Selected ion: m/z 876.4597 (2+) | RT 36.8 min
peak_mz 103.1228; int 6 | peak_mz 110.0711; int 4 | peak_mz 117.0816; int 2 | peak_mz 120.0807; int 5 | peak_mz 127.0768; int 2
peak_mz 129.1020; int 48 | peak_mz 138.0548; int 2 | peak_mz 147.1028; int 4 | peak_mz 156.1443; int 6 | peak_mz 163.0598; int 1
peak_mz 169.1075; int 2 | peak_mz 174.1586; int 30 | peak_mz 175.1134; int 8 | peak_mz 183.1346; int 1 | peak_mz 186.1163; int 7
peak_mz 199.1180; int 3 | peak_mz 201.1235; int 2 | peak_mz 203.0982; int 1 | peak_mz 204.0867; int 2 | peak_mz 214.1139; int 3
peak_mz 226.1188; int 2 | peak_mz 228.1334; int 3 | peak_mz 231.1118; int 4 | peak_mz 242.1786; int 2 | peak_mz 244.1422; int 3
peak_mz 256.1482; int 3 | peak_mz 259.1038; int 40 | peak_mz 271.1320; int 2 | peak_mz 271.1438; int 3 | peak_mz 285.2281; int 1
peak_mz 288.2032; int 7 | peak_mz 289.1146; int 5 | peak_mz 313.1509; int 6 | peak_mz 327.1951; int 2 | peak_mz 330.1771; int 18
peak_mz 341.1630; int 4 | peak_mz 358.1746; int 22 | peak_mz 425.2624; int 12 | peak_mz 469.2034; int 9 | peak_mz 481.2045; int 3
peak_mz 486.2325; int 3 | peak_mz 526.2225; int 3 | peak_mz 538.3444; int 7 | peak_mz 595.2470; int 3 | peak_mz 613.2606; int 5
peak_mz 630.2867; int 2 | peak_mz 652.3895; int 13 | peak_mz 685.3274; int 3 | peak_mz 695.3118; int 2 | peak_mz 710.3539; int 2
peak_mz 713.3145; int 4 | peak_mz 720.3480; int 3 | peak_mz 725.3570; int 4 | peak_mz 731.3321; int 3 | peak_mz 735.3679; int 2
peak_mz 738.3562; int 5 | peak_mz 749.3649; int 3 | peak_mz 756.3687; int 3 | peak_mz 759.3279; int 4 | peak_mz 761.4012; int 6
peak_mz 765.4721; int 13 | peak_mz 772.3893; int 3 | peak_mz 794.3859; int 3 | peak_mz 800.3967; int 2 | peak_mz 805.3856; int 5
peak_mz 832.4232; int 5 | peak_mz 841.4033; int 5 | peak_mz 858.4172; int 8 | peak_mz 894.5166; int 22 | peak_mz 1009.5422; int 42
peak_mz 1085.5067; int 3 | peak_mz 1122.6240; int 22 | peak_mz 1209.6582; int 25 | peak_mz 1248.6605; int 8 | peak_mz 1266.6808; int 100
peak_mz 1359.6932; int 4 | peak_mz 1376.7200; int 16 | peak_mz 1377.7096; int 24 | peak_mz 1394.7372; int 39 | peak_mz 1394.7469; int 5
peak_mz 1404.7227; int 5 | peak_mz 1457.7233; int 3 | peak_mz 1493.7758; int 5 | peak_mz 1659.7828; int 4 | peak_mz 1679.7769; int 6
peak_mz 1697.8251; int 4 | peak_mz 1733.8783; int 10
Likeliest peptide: SGNVQGSIDELNLHLR [99%]
Chemical formula: C73H122N24O26
Precursor mass error: +4.9 ppm
Matched intensity: 61%
Cleavages seen: 12 of 15
Observed mass: 1750.905 Da
Order not fixed by the main ion series: S1-N3, L15-R16
Assignments: 1266.6808 -> y11 | 1009.5422 -> y8 | 259.1038 -> b3 | 1394.7372 -> y12 | 1209.6582 -> y10 | 1377.7096 -> y12-NH3 | 894.5166 -> y7 | 1122.6240 -> y9 | 358.1746 -> b4 | 330.1771 -> a4 | 1376.7200 -> y12-H2O | 765.4721 -> y6 | 652.3895 -> y5 | 425.2624 -> y3 | 469.2034 -> b5-NH3 | 1248.6605 -> y11-H2O | 288.2032 -> y2 | 538.3444 -> y4 | 613.2606 -> b7-NH3 | 725.3570 -> b8-H2O | 110.0711 -> imm(H) | 231.1118 -> a3 | 228.1334 -> VQ internal | 486.2325 -> b5 | 526.2225 -> b6-NH3 | 630.2867 -> b7 | 201.1235 -> SI internal

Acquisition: The peptides come from proteins digested with trypsin.